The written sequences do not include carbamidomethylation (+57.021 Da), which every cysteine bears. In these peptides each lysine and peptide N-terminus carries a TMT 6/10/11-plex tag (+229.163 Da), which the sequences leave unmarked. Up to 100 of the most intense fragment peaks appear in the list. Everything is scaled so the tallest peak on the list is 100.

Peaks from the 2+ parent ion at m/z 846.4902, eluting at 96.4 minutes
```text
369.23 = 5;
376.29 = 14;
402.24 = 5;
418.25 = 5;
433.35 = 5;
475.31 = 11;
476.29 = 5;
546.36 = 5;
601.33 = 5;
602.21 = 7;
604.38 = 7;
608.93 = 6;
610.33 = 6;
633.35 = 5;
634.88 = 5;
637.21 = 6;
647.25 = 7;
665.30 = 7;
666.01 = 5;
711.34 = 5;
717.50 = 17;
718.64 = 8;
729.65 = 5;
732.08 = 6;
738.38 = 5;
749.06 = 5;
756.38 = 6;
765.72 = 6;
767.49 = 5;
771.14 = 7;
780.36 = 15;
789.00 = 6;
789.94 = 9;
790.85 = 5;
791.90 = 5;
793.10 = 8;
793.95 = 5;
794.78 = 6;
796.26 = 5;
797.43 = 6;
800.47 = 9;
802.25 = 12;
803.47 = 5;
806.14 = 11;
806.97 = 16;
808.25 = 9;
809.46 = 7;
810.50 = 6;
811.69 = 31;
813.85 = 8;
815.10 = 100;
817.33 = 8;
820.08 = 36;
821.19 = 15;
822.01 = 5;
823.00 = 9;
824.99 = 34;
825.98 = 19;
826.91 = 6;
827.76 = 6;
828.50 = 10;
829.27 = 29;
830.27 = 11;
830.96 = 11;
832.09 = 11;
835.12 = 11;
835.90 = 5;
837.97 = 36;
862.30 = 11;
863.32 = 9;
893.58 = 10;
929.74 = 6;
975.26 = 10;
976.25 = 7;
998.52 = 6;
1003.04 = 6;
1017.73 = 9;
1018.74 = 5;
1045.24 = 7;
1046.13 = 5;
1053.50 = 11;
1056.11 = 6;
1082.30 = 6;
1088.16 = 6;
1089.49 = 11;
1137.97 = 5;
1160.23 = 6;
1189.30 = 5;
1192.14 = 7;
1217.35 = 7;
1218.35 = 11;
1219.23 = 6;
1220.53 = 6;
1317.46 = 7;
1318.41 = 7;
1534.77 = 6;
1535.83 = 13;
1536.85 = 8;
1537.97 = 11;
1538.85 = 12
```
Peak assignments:
| m/z | ion |
|---|---|
| 376.29 | y1 |
| 402.24 | b2 |
| 475.31 | y2 |
| 476.29 | y2 M+1 |
| 604.38 | y3 |
| 647.25 | b4 |
| 717.50 | y4 |
| 718.64 | y4 M+1 |
| 862.30 | b6 |
| 975.26 | b7 |
| 976.25 | b7 M+1 |
Rank 1: TAMNSQILEVK [0.90]
Modifications: only the fixed ones
Elemental formula: C68[13C]8H132N16[15N]2O22S
Error: -2.1 ppm
Intensity explained: 10%
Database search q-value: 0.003
Protein: Zinc finger protein 292 (ZNF292, O60281)
Protein positions: 1764-1774
Neutral mass: 1690.966 Da
Order not shown by the fragments: T1-A2, M3-N4, S5-Q6

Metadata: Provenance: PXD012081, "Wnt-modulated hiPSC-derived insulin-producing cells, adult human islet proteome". Organism of origin: Homo sapiens. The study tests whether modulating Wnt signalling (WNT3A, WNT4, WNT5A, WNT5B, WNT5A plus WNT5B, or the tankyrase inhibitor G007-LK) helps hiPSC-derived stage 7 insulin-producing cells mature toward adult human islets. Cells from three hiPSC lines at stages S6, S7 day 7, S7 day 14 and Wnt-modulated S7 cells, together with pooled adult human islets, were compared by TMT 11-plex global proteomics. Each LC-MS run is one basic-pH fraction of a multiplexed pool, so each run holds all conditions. Experimental condition: run type: fraction series; material: hiPSC-derived pancreatic endocrine cells and adult pancreatic islets (mixed in TMT pool); extract: basic pH reversed-phase peptide fraction. The enzyme used for digestion was trypsin. Precursors were fragmented using CID; instrument: Orbitrap Fusion. MS2 resolution: low (0.5 m/z tolerance).